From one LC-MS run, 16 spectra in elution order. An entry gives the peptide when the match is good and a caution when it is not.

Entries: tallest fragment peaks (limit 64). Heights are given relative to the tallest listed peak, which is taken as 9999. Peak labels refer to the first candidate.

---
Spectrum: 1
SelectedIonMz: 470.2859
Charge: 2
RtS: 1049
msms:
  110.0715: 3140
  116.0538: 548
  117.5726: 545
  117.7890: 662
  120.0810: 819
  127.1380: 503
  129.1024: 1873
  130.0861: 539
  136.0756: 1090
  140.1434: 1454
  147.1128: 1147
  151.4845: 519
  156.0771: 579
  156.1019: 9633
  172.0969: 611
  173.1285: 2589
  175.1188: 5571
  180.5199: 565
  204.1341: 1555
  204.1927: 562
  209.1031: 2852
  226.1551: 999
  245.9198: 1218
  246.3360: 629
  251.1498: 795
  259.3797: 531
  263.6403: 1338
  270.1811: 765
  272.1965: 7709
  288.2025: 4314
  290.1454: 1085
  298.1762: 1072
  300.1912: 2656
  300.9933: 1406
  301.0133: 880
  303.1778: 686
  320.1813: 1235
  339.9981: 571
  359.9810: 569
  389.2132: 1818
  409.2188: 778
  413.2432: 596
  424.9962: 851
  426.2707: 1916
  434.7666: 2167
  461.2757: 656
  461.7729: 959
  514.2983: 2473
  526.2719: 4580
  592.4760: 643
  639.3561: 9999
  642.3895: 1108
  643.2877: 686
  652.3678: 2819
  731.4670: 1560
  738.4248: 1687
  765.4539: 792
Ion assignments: y1 at 175.1188, y2 at 288.2025, y4 at 514.2983, b3 at 426.2707, b5 at 652.3678, b6 at 765.4539, parent-H2O²⁺ at 461.2757, parent-NH3²⁺ at 461.7729
Peptide call: KK[+72.0211]PPEIR
Estimated probability: 55%
Alternatives: K[+72.0211]KPPEIR, 25%

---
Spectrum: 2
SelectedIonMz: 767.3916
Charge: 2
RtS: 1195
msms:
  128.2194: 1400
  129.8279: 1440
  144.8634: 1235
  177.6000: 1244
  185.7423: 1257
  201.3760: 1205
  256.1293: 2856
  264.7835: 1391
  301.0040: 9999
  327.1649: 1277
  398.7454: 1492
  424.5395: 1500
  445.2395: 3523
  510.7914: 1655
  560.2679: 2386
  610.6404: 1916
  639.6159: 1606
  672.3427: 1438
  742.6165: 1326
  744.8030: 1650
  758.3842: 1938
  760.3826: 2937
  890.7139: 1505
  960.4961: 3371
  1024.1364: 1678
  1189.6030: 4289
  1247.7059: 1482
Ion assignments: y5 at 445.2395, y6 at 560.2679, y8 at 760.3826, y9 at 960.4961, y11 at 1189.6030, y13-H2O²⁺ at 672.3427, b3-H2O at 256.1293, b4-H2O at 327.1649, parent-H2O²⁺ at 758.3842
Peptide call: ATTATQK[+72.0211]TVDGPSGK
Estimated probability: 40%

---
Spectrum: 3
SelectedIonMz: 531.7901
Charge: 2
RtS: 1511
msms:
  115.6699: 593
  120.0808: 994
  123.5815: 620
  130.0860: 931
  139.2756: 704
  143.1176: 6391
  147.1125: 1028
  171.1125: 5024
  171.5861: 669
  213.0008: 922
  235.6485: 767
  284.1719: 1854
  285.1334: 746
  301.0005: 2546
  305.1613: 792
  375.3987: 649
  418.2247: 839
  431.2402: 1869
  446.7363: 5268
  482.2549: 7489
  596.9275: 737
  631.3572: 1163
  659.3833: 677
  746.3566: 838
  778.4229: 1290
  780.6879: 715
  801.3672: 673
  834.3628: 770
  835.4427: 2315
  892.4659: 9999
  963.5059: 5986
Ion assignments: y1 at 147.1125, y2 at 284.1719, y3 at 431.2402, y4 at 631.3572, y5 at 778.4229, y6 at 835.4427, y6²⁺ at 418.2247, y7 at 892.4659, y7²⁺ at 446.7363, y8 at 963.5059, y8²⁺ at 482.2549, b2 at 171.1125, y1-NH3 at 130.0860, a2 at 143.1176, int(FH) at 285.1334, immonium F at 120.0808
Peptide call: VAGGFK[+72.0211]FHK
Estimated probability: 90%

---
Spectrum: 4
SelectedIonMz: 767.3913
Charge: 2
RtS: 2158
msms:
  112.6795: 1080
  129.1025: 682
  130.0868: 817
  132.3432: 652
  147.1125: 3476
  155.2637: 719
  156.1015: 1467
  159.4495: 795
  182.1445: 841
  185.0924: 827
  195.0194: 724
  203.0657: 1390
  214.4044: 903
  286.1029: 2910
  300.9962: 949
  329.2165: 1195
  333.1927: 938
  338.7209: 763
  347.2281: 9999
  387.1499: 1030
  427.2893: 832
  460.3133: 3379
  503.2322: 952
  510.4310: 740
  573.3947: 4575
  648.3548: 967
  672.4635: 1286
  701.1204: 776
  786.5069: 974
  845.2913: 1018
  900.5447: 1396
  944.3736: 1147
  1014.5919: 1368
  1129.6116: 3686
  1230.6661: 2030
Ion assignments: y1 at 147.1125, y2 at 347.2281, y3 at 460.3133, y4 at 573.3947, y5 at 672.4635, y6 at 786.5069, y7 at 900.5447, y8 at 1014.5919, y9 at 1129.6116, y10 at 1230.6661, b2 at 203.0657, y1-H2O at 129.1025, y1-NH3 at 130.0868, y2-H2O at 329.2165, b3-H2O at 286.1029, b4-H2O at 387.1499, b8-NH3 at 845.2913, int(LIK[+72.0211]) at 427.2893
Peptide call: DSTTDNNNVLIK[+72.0211]K
Estimated probability: 90%

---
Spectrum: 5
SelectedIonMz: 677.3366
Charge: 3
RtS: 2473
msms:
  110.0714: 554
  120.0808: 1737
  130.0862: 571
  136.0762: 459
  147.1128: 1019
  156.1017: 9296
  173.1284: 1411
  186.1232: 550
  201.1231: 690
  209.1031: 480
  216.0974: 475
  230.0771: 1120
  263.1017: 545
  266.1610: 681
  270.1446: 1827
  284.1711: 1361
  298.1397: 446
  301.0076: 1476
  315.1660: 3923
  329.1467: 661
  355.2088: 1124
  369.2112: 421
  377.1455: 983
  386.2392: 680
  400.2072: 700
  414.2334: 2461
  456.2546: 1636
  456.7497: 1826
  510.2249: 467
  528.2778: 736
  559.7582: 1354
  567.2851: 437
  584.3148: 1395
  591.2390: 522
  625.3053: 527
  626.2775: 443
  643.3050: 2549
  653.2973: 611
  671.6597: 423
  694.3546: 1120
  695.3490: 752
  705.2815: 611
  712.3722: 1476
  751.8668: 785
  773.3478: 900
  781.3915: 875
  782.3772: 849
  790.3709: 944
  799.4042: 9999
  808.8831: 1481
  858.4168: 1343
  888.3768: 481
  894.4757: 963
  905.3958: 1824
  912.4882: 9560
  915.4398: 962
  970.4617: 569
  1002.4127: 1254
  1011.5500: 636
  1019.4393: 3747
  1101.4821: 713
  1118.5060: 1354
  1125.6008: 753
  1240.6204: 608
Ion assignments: y1 at 147.1128, y2 at 284.1711, y3 at 355.2088, y4 at 456.2546, y5 at 584.3148, y6 at 712.3722, y7 at 799.4042, y7²⁺ at 400.2072, y8 at 912.4882, y8²⁺ at 456.7497, y9 at 1011.5500, y10 at 1125.6008, y11 at 1240.6204, y12²⁺ at 694.3546, y13²⁺ at 751.8668, y14²⁺ at 808.8831, y15²⁺ at 858.4168, y16²⁺ at 915.4398, b2 at 315.1660, b3 at 414.2334, b4 at 528.2778, b5 at 643.3050, b6 at 790.3709, b7 at 905.3958, b8 at 1019.4393, b8²⁺ at 510.2249, b9 at 1118.5060, b9²⁺ at 559.7582, y1-NH3 at 130.0862, y2-H2O at 266.1610, y5-NH3 at 567.2851, y6-NH3 at 695.3490, y7-H2O at 781.3915, y7-NH3 at 782.3772, y8-H2O at 894.4757, b2-NH3 at 298.1397, b5-NH3 at 626.2775, b6-NH3 at 773.3478, b7-NH3 at 888.3768, b8-NH3 at 1002.4127, b9-NH3 at 1101.4821, a1 at 173.1284, a3 at 386.2392, parent-NH3³⁺ at 671.6597, int(LS) at 201.1231, int(AH) at 209.1031, int(SQ) at 216.0974, int(ND) at 230.0771, int(DF) at 263.1017, int(VND) at 329.1467, int(NDF) at 377.1455, immonium H at 110.0714, immonium F at 120.0808
Peptide call: K[+72.0211]NVNDFDNVLSQQTAHK
Estimated probability: 35%

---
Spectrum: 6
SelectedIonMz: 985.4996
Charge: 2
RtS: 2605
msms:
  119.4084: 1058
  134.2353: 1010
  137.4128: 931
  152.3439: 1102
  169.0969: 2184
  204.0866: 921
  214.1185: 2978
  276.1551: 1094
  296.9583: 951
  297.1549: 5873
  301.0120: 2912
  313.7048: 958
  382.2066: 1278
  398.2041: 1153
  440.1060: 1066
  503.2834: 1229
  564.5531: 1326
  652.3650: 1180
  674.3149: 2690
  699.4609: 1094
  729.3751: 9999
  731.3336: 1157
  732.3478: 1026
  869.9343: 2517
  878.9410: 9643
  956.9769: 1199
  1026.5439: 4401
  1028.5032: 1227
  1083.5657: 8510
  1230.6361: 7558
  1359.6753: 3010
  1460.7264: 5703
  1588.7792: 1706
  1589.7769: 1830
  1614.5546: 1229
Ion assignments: y2 at 276.1551, y4 at 503.2834, y6 at 729.3751, y8 at 1026.5439, y9 at 1083.5657, y10 at 1230.6361, y11 at 1359.6753, y12 at 1460.7264, y13 at 1588.7792, y15²⁺ at 878.9410, b2 at 214.1185, b4 at 382.2066, y15-H2O²⁺ at 869.9343, int(PA) at 169.0969, int(PAQ) at 297.1549, int(PAQT) at 398.2041, int(PAQTEF) at 674.3149, y13+i at 1589.7769
Peptide call: VNPAQTEFGPK[+72.0211]PENLEK
Estimated probability: 90%

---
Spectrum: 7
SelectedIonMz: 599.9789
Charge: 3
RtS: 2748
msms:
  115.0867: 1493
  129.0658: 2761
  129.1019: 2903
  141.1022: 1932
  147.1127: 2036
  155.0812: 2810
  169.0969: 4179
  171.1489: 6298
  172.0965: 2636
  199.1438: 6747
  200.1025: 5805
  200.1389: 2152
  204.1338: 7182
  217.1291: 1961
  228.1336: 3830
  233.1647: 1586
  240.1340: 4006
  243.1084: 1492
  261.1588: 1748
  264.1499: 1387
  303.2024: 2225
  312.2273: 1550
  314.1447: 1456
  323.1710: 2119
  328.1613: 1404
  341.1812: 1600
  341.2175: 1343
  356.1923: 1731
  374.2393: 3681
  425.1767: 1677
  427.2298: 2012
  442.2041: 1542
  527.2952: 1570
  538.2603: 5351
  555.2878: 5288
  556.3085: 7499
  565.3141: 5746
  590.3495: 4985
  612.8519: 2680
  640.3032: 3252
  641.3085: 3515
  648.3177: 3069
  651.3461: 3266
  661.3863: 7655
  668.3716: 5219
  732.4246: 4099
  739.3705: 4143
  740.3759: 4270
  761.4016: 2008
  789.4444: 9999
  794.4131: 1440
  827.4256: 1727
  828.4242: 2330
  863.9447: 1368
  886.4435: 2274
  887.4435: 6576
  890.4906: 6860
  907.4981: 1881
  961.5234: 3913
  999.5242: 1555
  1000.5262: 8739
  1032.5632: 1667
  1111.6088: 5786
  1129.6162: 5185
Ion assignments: y1 at 147.1127, y6 at 648.3177, y7 at 761.4016, y9 at 961.5234, y14²⁺ at 828.4242, y15²⁺ at 863.9447, y1-H2O at 129.1019, y2-H2O at 200.1389, a2 at 115.0867
Peptide call: AAK[+72.0211]EHVESIIEDVSAK
Estimated probability: 40%

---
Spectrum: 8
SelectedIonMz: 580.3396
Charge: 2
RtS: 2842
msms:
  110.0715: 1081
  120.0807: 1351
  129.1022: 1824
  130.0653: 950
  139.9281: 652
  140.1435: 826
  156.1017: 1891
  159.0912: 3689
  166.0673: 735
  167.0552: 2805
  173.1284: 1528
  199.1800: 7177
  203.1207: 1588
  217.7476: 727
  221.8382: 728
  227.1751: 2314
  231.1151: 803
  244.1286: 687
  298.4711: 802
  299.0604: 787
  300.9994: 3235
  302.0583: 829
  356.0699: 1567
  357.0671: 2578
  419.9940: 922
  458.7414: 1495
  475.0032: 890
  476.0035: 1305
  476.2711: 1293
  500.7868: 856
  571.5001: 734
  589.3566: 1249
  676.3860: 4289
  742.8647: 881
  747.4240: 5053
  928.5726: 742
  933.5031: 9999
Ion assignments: y3 at 476.2711, y4 at 589.3566, y5 at 676.3860, y6 at 747.4240, y7 at 933.5031, b2 at 227.1751, y1-H2O at 129.1022, y7-NH3²⁺ at 458.7414, a2 at 199.1800, immonium W at 159.0912
Peptide call: IIWASIK[+72.0211]EK
Estimated probability: 80%
Alternatives: IIWASIKEK[+72.0211], 5%

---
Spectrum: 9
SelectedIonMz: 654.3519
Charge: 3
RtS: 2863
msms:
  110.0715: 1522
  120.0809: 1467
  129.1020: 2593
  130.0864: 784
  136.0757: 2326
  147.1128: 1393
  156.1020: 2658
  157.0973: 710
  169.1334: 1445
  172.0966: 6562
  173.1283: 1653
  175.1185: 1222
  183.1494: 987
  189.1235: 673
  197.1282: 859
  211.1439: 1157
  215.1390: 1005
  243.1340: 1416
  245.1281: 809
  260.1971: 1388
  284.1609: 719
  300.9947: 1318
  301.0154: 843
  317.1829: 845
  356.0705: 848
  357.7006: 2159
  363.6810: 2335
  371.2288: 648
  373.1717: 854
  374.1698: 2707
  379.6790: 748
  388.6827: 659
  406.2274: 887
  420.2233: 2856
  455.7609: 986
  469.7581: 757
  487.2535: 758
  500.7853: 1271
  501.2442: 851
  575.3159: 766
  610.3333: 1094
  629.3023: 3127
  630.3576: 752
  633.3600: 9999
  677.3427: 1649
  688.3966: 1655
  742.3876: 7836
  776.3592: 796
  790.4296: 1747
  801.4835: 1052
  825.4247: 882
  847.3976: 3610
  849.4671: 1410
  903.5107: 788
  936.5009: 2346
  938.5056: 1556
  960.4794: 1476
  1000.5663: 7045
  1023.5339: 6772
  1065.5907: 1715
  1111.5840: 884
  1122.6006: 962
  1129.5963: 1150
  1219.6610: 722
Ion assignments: y1 at 147.1128, y6 at 677.3427, y7 at 790.4296, y8 at 903.5107, y9 at 1000.5663, y9²⁺ at 500.7853, b8 at 776.3592, b8²⁺ at 388.6827, b9 at 847.3976, b10 at 960.4794, y1-H2O at 129.1020, y1-NH3 at 130.0864, b8-H2O²⁺ at 379.6790
Peptide call: KEGGLGSM[+15.9949]AIPLLADK[+72.0211]SGK at M+1
Estimated probability: 40%

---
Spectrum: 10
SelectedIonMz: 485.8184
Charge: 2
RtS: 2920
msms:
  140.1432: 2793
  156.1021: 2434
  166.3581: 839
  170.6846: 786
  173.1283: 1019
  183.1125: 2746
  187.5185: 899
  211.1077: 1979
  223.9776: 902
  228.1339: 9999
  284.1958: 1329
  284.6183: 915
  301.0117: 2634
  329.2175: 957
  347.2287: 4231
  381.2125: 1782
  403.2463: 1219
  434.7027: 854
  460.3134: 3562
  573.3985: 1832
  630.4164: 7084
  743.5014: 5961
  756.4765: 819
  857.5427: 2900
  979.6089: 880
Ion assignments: y2 at 347.2287, y3 at 460.3134, y4 at 573.3985, y5 at 630.4164, y6 at 743.5014, y7 at 857.5427, b2 at 228.1339, y2-H2O at 329.2175, b2-NH3 at 211.1077, b4-NH3 at 381.2125, int(LGL) at 284.1958
Peptide call: LNLGLLK[+72.0211]K
Estimated probability: 75%
Alternatives: LNLGLLKK[+72.0211], 15%

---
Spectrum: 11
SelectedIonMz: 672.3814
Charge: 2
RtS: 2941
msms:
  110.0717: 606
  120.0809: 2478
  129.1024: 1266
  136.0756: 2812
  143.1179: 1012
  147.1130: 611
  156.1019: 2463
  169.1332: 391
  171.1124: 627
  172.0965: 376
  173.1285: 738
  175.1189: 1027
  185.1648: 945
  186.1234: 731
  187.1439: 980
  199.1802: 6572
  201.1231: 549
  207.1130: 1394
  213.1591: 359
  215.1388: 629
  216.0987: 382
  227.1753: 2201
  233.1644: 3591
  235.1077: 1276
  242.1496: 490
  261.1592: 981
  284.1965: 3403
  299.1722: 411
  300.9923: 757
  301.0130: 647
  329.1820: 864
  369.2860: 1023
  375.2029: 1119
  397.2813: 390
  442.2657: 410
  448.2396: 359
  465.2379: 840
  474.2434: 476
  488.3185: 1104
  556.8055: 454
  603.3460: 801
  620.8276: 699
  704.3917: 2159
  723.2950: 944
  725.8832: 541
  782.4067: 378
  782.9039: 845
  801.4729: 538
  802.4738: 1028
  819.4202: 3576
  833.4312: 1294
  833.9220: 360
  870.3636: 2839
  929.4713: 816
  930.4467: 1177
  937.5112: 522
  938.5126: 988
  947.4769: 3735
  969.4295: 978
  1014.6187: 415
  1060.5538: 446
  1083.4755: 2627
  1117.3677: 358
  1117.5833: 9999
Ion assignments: y1 at 175.1189, y3 at 488.3185, y4 at 603.3460, y5 at 704.3917, y6 at 819.4202, y7 at 947.4769, y7²⁺ at 474.2434, y8 at 1060.5538, y9 at 1117.5833, b2 at 227.1753, b3 at 284.1965, b4 at 397.2813, y7-H2O at 929.4713, y7-NH3 at 930.4467, y7-H2O²⁺ at 465.2379, a2 at 199.1802, a4 at 369.2860, int(IG-CO) at 143.1179, int(IG) at 171.1124, int(LQ) at 242.1496, int(GLQ) at 299.1722
Peptide call: LIGLQDTDK[+72.0211]LR
Estimated probability: 90%

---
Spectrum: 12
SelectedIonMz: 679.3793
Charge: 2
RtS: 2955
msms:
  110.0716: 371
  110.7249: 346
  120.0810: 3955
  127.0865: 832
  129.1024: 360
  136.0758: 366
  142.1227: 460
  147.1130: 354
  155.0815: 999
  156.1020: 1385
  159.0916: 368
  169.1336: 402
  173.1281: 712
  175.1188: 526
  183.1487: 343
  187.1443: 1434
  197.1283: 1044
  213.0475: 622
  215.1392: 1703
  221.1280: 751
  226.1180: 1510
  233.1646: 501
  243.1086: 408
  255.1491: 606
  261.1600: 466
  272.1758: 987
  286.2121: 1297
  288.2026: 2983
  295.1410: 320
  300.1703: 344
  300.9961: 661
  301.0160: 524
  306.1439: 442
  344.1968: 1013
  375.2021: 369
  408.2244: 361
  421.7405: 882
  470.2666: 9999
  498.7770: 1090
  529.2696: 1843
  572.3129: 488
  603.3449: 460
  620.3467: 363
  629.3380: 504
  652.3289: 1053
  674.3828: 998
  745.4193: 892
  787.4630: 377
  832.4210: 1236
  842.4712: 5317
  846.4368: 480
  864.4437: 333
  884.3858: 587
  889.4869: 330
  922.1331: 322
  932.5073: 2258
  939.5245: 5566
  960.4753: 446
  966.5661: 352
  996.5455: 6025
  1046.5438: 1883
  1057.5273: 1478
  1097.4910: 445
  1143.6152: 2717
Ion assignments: y1 at 175.1188, y2 at 288.2026, y4 at 603.3449, y5 at 674.3828, y6 at 745.4193, y7 at 842.4712, y7²⁺ at 421.7405, y8 at 939.5245, y8²⁺ at 470.2666, y9 at 996.5455, y9²⁺ at 498.7770, y10 at 1143.6152, y10²⁺ at 572.3129, b2 at 215.1392, b2-H2O at 197.1283, b3-H2O at 344.1968, a2 at 187.1443, int(GP-CO) at 127.0865, int(GP) at 155.0815, int(TFG) at 306.1439, int(PPAAK[+72.0211]D) at 652.3289, immonium F at 120.0810
Peptide call: LTFGPPAAK[+72.0211]DLR
Estimated probability: 90%

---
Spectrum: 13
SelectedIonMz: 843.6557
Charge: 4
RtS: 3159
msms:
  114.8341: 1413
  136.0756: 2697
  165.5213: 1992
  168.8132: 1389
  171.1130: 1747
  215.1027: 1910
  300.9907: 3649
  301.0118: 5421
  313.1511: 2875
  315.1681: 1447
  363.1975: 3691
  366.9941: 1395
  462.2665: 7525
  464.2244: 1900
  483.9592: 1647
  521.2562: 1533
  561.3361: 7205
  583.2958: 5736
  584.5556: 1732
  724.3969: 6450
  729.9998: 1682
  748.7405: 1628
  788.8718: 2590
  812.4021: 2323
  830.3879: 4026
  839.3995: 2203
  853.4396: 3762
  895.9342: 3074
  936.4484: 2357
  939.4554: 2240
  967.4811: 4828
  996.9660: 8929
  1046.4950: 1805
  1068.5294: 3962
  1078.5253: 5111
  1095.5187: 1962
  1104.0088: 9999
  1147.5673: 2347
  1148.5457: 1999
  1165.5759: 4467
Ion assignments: y3 at 363.1975, y4 at 462.2665, y5 at 561.3361, y6 at 724.3969, y7 at 853.4396, y8 at 967.4811, y9 at 1068.5294, y10 at 1165.5759, y10²⁺ at 583.2958, b13²⁺ at 788.8718, b14²⁺ at 839.3995, b15²⁺ at 895.9342, b16²⁺ at 939.4554, b17²⁺ at 996.9660, b18²⁺ at 1046.4950, b19²⁺ at 1104.0088, y10-H2O at 1147.5673, y10-NH3 at 1148.5457, b4-H2O at 464.2244, b14-H2O²⁺ at 830.3879, int(DV) at 215.1027, int(PTN) at 313.1511, int(K[+72.0211]N) at 315.1681, immonium Y at 136.0756
Peptide call: TDKHPPK[+72.0211]NWGDVETLSDVDPTNEYVVSTR
Estimated probability: 75%
Alternatives: TDK[+72.0211]HPPKNWGDVETLSDVDPTNEYVVSTR, 10%

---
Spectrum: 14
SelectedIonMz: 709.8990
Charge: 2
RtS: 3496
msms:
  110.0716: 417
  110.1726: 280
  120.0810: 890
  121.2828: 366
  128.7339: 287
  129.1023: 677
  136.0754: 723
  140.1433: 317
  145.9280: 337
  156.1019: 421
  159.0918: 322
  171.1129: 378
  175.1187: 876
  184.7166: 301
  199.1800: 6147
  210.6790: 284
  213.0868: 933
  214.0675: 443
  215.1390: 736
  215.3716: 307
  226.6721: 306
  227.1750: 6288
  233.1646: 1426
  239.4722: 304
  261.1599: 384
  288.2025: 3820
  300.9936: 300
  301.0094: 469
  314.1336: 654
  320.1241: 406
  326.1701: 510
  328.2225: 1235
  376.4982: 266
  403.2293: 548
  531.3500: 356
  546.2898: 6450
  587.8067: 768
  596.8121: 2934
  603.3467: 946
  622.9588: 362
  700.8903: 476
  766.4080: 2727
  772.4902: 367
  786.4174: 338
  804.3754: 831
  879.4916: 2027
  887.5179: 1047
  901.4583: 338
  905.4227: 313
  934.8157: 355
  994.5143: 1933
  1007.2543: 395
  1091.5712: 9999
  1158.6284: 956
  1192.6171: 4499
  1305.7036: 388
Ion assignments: y1 at 175.1187, y2 at 288.2025, y3 at 403.2293, y4 at 603.3467, y5 at 766.4080, y6 at 879.4916, y7 at 994.5143, y8 at 1091.5712, y8²⁺ at 546.2898, y9 at 1192.6171, y9²⁺ at 596.8121, y10 at 1305.7036, b2 at 227.1750, b3 at 328.2225, y9-H2O²⁺ at 587.8067, a2 at 199.1800, parent-H2O²⁺ at 700.8903, int(PD) at 213.0868, int(IT) at 215.1390, int(TPD) at 314.1336, int(PDI) at 326.1701, int(PDIYK[+72.0211]D) at 804.3754, immonium Y at 136.0754
Peptide call: LITPDIYK[+72.0211]DLR
Estimated probability: 90%

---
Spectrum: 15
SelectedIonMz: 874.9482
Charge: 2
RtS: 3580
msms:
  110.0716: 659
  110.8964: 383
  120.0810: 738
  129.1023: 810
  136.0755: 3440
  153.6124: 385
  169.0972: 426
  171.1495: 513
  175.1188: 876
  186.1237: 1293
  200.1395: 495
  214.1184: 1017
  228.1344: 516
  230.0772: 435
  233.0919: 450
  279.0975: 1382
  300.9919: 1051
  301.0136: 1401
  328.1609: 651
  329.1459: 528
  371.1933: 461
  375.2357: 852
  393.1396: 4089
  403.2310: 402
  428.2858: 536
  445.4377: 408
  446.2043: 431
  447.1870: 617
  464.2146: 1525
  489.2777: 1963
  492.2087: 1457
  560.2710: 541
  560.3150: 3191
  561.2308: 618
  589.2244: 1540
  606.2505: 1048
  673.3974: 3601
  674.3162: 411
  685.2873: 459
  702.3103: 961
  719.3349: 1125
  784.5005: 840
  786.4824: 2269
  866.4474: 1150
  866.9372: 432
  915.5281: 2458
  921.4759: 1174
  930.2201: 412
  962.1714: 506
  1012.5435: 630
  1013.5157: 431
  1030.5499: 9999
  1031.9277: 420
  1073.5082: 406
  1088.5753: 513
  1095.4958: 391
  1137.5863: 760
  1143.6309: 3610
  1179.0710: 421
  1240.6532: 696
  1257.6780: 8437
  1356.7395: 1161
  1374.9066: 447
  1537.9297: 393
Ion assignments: y1 at 175.1188, y2 at 375.2357, y3 at 489.2777, y4 at 560.3150, y5 at 673.3974, y6 at 786.4824, y7 at 915.5281, y8 at 1030.5499, y9 at 1143.6309, y10 at 1257.6780, y11 at 1356.7395, b2 at 279.0975, b3 at 393.1396, b4 at 492.2087, b5 at 606.2505, b6 at 719.3349, y8-H2O at 1012.5435, y8-NH3 at 1013.5157, y10-NH3 at 1240.6532, b5-NH3 at 589.2244, b6-NH3 at 702.3103, a4 at 464.2146, int(NV-CO) at 186.1237, int(NI-CO) at 200.1395, int(NV) at 214.1184, int(NI) at 228.1344, int(DN) at 230.0772, int(NVN) at 328.1609, int(DNV) at 329.1459, immonium Y at 136.0755
Peptide call: YDNVNIDEILANK[+72.0211]R
Estimated probability: 90%

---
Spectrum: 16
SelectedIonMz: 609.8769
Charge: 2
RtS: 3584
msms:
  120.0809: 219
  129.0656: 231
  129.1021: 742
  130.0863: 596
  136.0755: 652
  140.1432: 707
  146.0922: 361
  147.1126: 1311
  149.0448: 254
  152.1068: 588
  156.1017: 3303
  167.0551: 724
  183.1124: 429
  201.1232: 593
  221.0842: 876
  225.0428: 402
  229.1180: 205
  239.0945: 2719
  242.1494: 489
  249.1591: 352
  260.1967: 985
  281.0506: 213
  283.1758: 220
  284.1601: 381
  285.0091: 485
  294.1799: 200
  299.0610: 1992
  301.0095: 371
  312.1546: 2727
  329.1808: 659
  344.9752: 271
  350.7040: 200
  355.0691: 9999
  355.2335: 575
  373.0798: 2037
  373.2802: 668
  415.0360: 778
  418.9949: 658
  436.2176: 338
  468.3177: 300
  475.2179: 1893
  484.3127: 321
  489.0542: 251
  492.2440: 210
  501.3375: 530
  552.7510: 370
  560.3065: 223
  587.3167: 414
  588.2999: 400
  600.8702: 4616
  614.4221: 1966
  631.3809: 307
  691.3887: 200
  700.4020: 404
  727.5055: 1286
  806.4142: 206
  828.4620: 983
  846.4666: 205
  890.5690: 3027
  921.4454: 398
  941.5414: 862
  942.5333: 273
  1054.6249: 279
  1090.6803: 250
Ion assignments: y1 at 147.1126, y2 at 260.1967, y3 at 373.2802, y4 at 501.3375, y5 at 614.4221, y6 at 727.5055, y7 at 890.5690, y8 at 1090.6803, b2 at 329.1808, b3 at 492.2440, b6 at 846.4666, y1-H2O at 129.1021, y1-NH3 at 130.0863, y4-NH3 at 484.3127, b2-NH3 at 312.1546, b3-NH3 at 475.2179, b4-H2O at 587.3167, b4-NH3 at 588.2999, b5-H2O at 700.4020, b5-H2O²⁺ at 350.7040, b6-H2O at 828.4620, b7-H2O at 941.5414, b7-NH3 at 942.5333, b8-H2O at 1054.6249, parent-H2O²⁺ at 600.8702, int(LQ) at 242.1494, int(ILQ) at 355.2335, int(ILQL) at 468.3177, immonium Y at 136.0755
Peptide call: QK[+72.0211]YILQLLK
Estimated probability: 90%

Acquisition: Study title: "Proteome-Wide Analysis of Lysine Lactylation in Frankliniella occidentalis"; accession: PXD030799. This sample is of Frankliniella sp. BIOUG14947-G11 origin. Sample conditions: material: whole insect; extract: anti-lactyllysine immunoaffinity enrichment. Digestion protease: trypsin. The mass spectrometer used was Q Exactive HF, with HCD as the fragmentation method.